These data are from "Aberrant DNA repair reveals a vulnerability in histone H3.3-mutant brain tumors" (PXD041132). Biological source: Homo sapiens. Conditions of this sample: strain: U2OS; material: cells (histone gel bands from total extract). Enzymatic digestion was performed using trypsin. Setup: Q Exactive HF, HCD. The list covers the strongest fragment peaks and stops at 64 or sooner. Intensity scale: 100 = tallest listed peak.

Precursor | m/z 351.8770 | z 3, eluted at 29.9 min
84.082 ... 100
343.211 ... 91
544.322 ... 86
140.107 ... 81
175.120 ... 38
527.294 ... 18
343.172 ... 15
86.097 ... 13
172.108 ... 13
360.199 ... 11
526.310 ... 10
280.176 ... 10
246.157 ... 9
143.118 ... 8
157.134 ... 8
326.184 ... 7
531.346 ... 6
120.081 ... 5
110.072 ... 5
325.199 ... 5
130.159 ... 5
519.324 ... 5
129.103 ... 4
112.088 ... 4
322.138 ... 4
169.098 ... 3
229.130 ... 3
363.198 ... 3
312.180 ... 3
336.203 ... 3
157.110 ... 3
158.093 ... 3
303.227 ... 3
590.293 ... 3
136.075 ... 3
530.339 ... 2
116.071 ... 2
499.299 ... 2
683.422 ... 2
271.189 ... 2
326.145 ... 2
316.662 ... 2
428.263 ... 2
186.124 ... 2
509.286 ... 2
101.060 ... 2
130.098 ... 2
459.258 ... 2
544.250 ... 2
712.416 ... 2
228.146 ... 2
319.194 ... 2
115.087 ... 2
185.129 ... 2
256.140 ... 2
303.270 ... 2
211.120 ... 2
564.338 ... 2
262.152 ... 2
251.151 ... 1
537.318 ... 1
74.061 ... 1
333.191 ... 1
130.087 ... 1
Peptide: RADK[+56.0262]K[+56.0262]PAR (prob. 0.90)
Modifications: propionylation on K4 and propionylation on K5; Calculated monoisotopic mass: 1052.6091 Da; Error: +0.1 ppm; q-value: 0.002; From protein: Histone H1.10 (H1-10, Q92522); Taxon: Homo sapiens; Measured neutral mass: 1052.609 Da; Order not shown by the fragments: R1-A2
Peak identities:
immonium R-NH3	112.088
y1-H2O	157.110
y1-NH3	158.093
y3 2+	172.108
y1	175.120
b2-NH3	211.120
b2	228.146
y2-NH3	229.130
y2	246.157
y3-H2O	325.199
b3-NH3	326.145
y3-NH3	326.184
b3	343.172
y3	343.211
a4	499.299
b4-H2O	509.286
b4	527.294